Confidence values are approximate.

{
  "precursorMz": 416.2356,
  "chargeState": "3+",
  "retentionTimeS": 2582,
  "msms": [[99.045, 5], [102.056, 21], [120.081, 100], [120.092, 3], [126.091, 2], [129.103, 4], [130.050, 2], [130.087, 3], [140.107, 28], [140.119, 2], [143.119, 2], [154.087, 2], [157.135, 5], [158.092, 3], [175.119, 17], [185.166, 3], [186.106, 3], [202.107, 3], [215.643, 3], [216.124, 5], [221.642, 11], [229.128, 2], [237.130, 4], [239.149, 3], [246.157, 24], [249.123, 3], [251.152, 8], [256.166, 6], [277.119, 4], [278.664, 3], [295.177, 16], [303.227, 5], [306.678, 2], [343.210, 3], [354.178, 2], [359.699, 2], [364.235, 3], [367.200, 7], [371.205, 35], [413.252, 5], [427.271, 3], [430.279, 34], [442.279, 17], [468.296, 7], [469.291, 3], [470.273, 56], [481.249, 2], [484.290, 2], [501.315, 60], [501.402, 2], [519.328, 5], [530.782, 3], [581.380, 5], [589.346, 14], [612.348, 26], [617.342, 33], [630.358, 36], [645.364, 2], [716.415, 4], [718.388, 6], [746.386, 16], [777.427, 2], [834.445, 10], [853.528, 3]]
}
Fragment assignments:
* 102.056 = immonium E
* 120.081 = immonium F
* 158.092 = y1-NH3
* 175.119 = y1
* 186.106 = b3++
* 215.643 = y3++
* 229.128 = y2-NH3
* 239.149 = b2-NH3
* 246.157 = y2
* 249.123 = internal FE-CO
* 256.166 = internal AK[Propionyl]
* 277.119 = internal FE
* 306.678 = y5-H2O++
* 343.210 = a3
* 354.178 = b3-NH3
* 371.205 = b3
* 413.252 = y3-NH3
* 430.279 = y3
* 442.279 = a4
* 470.273 = b4
* 484.290 = y4-NH3
* 501.315 = y4
* 589.346 = a5
* 612.348 = y5-H2O
* 617.342 = b5
* 630.358 = y5
* 718.388 = a6
* 746.386 = b6
* 777.427 = y6
Proposed peptides:
- VRDVFEAK[Propionyl]AR (prob. 0.90)
Modifications: propionylation on K8 | Formula: C55H91N17O16 | Calculated mass: 1245.6830 Da | Mass error: +1.6 ppm | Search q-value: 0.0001 | Species: Homo sapiens | Precursor neutral mass: 1245.685 Da | Stretches of unproven order: V1-D3

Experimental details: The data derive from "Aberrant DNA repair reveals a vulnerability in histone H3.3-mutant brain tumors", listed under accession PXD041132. The sample was sourced from Homo sapiens. Recorded for this sample: strain: U2OS; material: cells (histone gel bands from total extract). The proteins underwent trypsin digestion. Instrument used: Q Exactive HF. Fragmentation used: HCD.